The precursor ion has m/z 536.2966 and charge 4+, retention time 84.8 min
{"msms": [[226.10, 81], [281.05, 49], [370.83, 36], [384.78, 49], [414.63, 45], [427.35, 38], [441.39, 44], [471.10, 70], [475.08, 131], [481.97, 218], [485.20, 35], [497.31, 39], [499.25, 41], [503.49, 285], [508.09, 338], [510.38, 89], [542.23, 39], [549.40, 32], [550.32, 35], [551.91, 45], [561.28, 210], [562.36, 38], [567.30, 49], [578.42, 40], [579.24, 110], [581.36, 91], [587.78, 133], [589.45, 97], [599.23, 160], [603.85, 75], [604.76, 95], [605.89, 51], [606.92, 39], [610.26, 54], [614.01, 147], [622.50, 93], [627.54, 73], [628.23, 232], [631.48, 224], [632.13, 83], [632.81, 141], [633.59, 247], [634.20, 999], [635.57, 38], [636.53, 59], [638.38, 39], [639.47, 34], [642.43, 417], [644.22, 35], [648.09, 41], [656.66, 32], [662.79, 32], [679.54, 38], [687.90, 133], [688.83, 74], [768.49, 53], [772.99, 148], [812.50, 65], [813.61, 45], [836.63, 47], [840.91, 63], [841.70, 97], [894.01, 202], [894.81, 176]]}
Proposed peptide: DKPRSAIISELLSRGYHLS
Posterior probability: 99%
Close rivals: none
Modified residues: none; Calculated mass: 2141.1593 Da; Matched intensity: 21%; Bond coverage: 7 of 18; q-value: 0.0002; Protein: Protein vip1 (vip1, P87216); Observed mass: 2141.157 Da
Assignments: y10^2 at 587.78 | y11^2 at 631.48 | y12^2 at 687.90 | b4 at 497.31 | b7 at 768.49 | b15^2 at 812.50 | b16^2 at 894.01 | b17^3 at 642.43 | y11-18^2 at 622.50 | b2-18 at 226.10 | b5-17 at 567.30

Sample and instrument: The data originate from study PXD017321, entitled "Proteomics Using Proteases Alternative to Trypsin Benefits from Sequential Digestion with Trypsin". The analysed material came from Schizosaccharomyces pombe OY26. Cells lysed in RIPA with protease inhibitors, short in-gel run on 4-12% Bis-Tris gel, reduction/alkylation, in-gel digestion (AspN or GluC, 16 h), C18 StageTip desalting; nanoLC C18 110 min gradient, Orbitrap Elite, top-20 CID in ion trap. Conditions of this sample: strain: oy26; material: whole cell lysate; extract: in-gel digest with AspN. Digestion enzyme: Asp-N. Run on LTQ Orbitrap Elite, fragmented with CID. Low-resolution MS/MS; allow 0.5 m/z on fragment masses.